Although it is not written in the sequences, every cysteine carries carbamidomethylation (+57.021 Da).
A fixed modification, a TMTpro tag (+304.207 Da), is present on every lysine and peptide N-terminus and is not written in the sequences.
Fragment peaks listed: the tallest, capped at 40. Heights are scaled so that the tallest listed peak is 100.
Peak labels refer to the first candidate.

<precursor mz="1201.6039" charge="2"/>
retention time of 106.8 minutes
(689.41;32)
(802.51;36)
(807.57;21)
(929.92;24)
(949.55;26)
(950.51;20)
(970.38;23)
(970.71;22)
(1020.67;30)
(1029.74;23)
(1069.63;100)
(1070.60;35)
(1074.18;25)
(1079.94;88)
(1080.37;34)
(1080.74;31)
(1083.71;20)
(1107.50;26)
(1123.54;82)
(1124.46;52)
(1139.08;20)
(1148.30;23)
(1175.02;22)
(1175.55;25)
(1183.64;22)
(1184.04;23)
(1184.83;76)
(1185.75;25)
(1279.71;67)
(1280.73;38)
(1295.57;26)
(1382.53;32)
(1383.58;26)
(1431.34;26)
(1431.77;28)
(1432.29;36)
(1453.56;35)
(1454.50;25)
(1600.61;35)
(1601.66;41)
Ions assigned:
1123.54 → y11
1279.71 → b10
1124.46 → y11 13C
1601.66 → y16 13C
1280.73 → b10 13C
802.51 → b5
1600.61 → y16
1453.56 → y15
689.41 → b4
1382.53 → y14
1020.67 → b7
1383.58 → y14 13C
1107.50 → b8
949.55 → b6
1295.57 → y13
1454.50 → y15 13C
950.51 → b6 13C
Peptide: GLTLLFASGDSGAGCWSVSGR (90%)
Modifications: only the fixed ones; Molecular formula: C98[13C]7H165N27[15N]2O33S; Theoretical neutral mass: 2401.2021 Da; Precursor error: -3.7 ppm; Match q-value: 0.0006; Neutral mass: 2401.193 Da; Order taken from the database: G1-L4, G9-D10, S11-R21

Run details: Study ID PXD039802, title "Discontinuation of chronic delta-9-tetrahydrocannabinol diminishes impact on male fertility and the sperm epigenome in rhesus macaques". Sample from Macaca mulatta. Conditions of this sample: run type: fraction series; material: seminal fluid; mixed conditions: pre-THC, moderate THC, heavy THC and post-discontinuation samples plus pooled reference. Cleaved with trypsin. MS used: Orbitrap Fusion. Fragment tolerance: 0.5 m/z.